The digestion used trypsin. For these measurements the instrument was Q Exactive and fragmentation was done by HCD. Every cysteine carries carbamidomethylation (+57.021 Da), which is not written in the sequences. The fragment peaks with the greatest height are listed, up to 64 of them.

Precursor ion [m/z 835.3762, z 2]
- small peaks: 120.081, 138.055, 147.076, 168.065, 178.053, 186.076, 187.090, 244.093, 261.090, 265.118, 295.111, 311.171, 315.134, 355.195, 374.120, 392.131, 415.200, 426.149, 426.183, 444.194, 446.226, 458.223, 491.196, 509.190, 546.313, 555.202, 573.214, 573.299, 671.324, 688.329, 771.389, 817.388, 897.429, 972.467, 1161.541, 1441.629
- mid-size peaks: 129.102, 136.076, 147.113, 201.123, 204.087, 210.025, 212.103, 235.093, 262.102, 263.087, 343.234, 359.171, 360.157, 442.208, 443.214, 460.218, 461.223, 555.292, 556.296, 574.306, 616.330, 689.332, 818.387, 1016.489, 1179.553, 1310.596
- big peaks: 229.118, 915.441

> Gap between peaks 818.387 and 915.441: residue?
Gap of 97.054 observed, consistent with residue mass 97.053 for proline (P).

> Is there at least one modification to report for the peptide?
No modification to report.

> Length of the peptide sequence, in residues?
Peptide length = 15 residues.

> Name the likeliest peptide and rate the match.
VEMMYTPSDGSEPVK
Est. probability: 99%
Not ruled out: -

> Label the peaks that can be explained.
  129.10 y1-H2O
  136.08 imm. Y
  147.11 y1
  201.12 a2
  229.12 b2
  235.09 int MM-CO
  261.09 int EM
  263.09 int MM
  265.12 int YT
  295.11 int MY
  343.23 y3
  360.16 b3
  374.12 int EMM-H2O
  392.13 int EMM
  426.15 int MMY
  458.22 y9++
  491.20 b4
  573.21 int PSDGSE
  616.33 y6
  818.39 y8
  897.43 y9-H2O
  915.44 y9
  1016.49 y10
  1161.54 y11-H2O
  1179.55 y11
  1310.60 y12
  1441.63 y13

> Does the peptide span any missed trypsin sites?
It has none.

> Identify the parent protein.
Isocitrate dehydrogenase [NADP] (PLOB_00006511, A0ABN8NCH1), residues 140 to 154.

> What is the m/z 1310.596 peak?
The signal at m/z 1310.596 corresponds to y12, namely the last 12 residues (MYTPSDGSEPVK), charge 1+.